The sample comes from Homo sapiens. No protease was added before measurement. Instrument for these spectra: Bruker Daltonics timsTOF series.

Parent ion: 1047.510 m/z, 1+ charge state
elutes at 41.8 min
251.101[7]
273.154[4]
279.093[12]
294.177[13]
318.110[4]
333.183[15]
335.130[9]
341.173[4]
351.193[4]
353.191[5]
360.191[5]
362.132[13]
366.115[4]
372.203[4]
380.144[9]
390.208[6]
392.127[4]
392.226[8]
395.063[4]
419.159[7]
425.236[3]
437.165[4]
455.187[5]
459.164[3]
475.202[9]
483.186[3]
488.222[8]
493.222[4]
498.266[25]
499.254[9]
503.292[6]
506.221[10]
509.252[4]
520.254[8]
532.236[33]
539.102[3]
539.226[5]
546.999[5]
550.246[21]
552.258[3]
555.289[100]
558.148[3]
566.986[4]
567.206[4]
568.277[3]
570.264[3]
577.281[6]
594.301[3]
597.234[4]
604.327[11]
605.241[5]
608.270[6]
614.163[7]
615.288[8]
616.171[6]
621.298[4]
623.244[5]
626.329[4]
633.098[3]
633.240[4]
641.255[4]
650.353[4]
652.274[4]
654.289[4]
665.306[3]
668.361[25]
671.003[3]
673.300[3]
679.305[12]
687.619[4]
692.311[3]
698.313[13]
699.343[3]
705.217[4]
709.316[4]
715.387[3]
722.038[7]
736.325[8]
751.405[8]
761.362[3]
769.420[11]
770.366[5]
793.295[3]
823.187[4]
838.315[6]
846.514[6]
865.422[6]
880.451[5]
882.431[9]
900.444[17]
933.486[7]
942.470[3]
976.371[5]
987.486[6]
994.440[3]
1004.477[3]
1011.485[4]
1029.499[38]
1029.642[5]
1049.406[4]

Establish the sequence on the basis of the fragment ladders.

The uncharged mass of the precursor at m/z 1047.510 (1+) is 1046.503 Da.

y series, C-terminal residue first, counted from water plus a proton (19.018):
y2 294.177: +275.159 = a gap (could be F + K, in either order)
y3 351.193: +57.016 = G
y4 498.266: +147.073 = F
y5 555.289: +57.023 = G
y6 668.361: +113.072 = L/I
y7 769.420: +101.059 = T
Difference between MH+ and the last y ion: 278.09 = a gap (could be D + Y, or F + M, or M + M(+15.99), in either order)

b ladder, starting at 1.007 for a proton, read from the N-terminus:
b2 279.093: +278.086 = a gap (could be D + Y, or M + M(+15.99), in either order)
b3 380.144: +101.051 = T
b4 493.222: +113.078 = L/I
b5 550.246: +57.024 = G
b? 882.431: +332.185 = a stretch of undetermined residues
Whole peptide (MH+, less water) minus the last b ion: 147.07 = F

b 882.431 plus y 294.177 differs from the neutral mass plus two protons by 128.09 = K

What the steps support is [278.086 Da]TLGFGKF; they leave the rest open. Read L as L or I.

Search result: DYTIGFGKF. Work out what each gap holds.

The gap of 278.086 is DY, calculated 278.090.
The whole peptide comes to 1046.507 Da, against 1046.503 measured.

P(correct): 0.99
Ion assignments:
294.177: y2
351.193: y3
498.266: y4
555.289: y5
668.361: y6
769.420: y7
279.093: b2
380.144: b3
493.222: b4
550.246: b5
882.431: b8
333.183: y3-H2O
751.405: y7-H2O
475.202: b4-H2O
532.236: b5-H2O
679.305: b6-H2O
736.325: b7-H2O
865.422: b8-NH3
251.101: a2
1029.499: precursor-H2O
390.208: int(GFGK)